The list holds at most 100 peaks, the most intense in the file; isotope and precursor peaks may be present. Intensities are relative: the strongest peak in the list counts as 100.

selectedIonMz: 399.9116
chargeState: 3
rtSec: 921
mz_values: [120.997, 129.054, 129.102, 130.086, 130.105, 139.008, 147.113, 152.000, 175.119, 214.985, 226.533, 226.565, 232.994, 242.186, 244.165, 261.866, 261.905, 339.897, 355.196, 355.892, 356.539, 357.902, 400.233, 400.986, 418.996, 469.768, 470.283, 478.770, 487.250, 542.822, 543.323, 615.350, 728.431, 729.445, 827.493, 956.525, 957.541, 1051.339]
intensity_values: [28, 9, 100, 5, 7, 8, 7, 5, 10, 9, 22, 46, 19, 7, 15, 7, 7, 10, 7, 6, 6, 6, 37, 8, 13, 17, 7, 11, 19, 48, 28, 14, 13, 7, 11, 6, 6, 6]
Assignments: 129.102 [y1-18], 542.822 [y9^2], 543.323 [y9^2+i], 487.250 [y4], 469.768 [y8-18^2], 244.165 [y2], 615.350 [y5], 728.431 [y6], 827.493 [y7], 478.770 [y8^2], 355.196 [y3-17], 242.186 [b2], 130.105 [y1-18+i], 147.113 [y1], 956.525 [y8], 130.086 [y1-17]
ID: IKEVLKDQPK
Confidence in the match: 0.99
Other contenders: none
Cleavages seen: 8 of 9; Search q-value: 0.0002; From protein: Probable 2,3-bisphosphoglycerate-independent phosphoglycerate mutase (apgM, A0A1M7T5P0); Protein's organism: Fervidobacterium gondwanense

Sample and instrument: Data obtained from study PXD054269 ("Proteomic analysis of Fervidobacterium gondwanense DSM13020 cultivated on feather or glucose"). The sample comes from Fervidobacterium gondwanense DSM 13020. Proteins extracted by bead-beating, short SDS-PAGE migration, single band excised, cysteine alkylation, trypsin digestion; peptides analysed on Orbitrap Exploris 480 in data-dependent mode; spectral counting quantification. Sample conditions: strain: DSM 13020; genome: CP126501. Proteolysis was carried out with trypsin. MS used: Orbitrap Exploris 480.